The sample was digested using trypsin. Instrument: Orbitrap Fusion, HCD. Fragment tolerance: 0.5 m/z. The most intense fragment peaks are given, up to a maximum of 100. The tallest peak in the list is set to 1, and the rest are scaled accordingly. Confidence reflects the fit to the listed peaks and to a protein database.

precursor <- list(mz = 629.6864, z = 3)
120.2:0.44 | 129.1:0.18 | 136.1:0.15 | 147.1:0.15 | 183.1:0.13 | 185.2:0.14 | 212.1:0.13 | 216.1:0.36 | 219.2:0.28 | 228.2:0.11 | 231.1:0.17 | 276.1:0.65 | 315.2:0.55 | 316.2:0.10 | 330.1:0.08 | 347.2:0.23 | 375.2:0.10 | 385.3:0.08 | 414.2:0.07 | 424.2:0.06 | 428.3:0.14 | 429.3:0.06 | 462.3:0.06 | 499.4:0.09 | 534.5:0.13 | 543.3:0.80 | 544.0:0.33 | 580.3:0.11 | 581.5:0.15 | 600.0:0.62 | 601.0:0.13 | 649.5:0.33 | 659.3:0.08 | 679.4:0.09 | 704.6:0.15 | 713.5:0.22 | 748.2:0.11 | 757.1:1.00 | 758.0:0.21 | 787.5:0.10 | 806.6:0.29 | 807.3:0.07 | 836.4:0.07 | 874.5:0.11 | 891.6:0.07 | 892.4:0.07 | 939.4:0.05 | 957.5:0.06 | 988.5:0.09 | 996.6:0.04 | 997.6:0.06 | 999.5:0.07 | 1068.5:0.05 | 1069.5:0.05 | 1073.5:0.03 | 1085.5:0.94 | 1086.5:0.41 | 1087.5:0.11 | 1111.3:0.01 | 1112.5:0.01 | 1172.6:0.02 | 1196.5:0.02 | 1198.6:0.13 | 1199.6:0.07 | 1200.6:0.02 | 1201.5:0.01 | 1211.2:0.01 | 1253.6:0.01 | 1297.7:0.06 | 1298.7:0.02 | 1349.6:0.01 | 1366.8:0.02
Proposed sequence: unidentified